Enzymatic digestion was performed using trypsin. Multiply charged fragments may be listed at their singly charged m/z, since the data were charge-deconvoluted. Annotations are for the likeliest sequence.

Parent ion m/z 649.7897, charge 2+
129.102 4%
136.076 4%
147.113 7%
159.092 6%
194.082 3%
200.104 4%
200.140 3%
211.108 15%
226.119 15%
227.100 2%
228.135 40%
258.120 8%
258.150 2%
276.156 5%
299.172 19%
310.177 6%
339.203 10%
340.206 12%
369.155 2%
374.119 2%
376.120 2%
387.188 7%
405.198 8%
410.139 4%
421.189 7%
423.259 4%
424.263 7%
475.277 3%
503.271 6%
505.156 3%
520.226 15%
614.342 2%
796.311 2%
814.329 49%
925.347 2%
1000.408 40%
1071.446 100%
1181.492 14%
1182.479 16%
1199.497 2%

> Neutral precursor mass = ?
That works out to 1297.565 Da: (m/z − 1.00728) × 2.

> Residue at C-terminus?
That is lysine (K).

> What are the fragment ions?
  129.102 y1-H2O
  136.076 Imm-Y
  147.113 y1
  159.092 Imm-W
  200.104 internal QA
  200.140 a2
  211.108 b2-NH3
  228.135 b2
  276.156 y2
  299.172 b3
  374.119 internal DEE
  376.120 internal MDE
  387.188 y3-H2O
  405.198 y3
  410.139 internal YMD
  421.189 internal AWY
  520.226 y4
  796.311 y6-H2O
  814.329 y6
  1000.408 y7
  1071.446 y8
  1181.492 y9-H2O
  1182.479 y9-NH3
  1199.497 y9

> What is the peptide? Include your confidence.
VQAWYMDEEK 0.99

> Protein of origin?
Acireductone dioxygenase (LOC118276682, A0A9R0EQ17, Spodoptera frugiperda), residues 2 to 11; number of other genes with the same peptide: 2.

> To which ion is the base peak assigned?
m/z 1071.446 is y8: the last 8 residues (AWYMDEEK), charge 1+.